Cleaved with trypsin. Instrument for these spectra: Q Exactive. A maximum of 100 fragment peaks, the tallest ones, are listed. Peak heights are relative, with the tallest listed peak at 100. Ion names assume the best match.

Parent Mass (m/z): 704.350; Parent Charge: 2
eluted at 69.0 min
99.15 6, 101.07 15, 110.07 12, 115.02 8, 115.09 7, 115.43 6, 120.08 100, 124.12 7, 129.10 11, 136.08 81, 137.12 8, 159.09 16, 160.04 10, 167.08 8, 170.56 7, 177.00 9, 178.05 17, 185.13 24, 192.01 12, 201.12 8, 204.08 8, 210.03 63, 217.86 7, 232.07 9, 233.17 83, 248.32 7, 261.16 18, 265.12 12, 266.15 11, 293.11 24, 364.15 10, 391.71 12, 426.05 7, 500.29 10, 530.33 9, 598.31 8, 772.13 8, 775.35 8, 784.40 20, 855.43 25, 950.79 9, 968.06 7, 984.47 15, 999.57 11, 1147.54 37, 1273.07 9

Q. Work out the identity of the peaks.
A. 101.07 -> imm. Q | 120.08 -> imm. F | 136.08 -> imm. Y | 159.09 -> imm. W | 185.13 -> y(1) | 233.17 -> a(2) | 261.16 -> b(2) | 265.12 -> YE-CO internal | 293.11 -> YE internal | 364.15 -> YEA internal | 598.31 -> y(5) | 784.40 -> y(6) | 855.43 -> y(7) | 984.47 -> y(8) | 1147.54 -> y(9)

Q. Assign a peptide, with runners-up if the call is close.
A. FIYEAWQGVER(+10.01), 99%

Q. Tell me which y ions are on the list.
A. y1, y5, y6, y7, y8 and y9.

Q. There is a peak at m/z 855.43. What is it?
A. Ion y(7) is the peak at m/z 855.43: the last 7 residues (AWQGVER), charge 1+.

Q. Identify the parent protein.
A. Mapk-regulated corepressor-interacting protein 1 (MCRIP1, C9JLW8), residues 39 to 49.